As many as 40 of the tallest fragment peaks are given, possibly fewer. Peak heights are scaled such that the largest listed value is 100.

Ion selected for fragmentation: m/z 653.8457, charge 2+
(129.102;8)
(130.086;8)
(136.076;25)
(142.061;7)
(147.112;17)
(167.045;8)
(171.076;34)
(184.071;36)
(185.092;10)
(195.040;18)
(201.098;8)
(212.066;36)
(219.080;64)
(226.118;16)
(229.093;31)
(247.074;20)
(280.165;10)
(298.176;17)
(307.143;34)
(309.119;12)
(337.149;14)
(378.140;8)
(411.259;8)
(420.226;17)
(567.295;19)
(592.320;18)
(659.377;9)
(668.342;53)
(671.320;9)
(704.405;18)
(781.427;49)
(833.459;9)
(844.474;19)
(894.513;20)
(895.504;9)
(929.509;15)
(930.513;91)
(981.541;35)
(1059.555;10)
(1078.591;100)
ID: NNPSLITFLC[Carbamidomethyl]K [near certain, 99%]
Share of listed intensity explained: 53%
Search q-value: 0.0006
Precursor neutral mass: 1305.677 Da
Identified fragments: 147.112 [y1], 307.143 [y2], 420.226 [y3], 567.295 [y4], 668.342 [y5], 781.427 [y6], 894.513 [y7], 981.541 [y8], 1078.591 [y9], 229.093 [b2], 129.102 [y1-H2O], 130.086 [y1-NH3], 212.066 [b2-NH3], 309.119 [b3-NH3], 201.098 [a2], 185.092 [internal PS], 280.165 [internal PSL-H2O], 298.176 [internal PSL], 411.259 [internal PSLI], 659.377 [internal PSLITF]

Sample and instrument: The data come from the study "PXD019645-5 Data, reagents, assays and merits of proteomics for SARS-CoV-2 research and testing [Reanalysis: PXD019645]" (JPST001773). Deep-scale proteomes of cell line models used in SARS-CoV-2 research (Calu-3, Caco-2, ACE2-transfected A549, Vero E6) and proteome changes upon viral infection of Vero E6 cells, reanalysed here. The peptides come from proteins digested with trypsin. Tandem mass spectra were obtained on Orbitrap Fusion Lumos.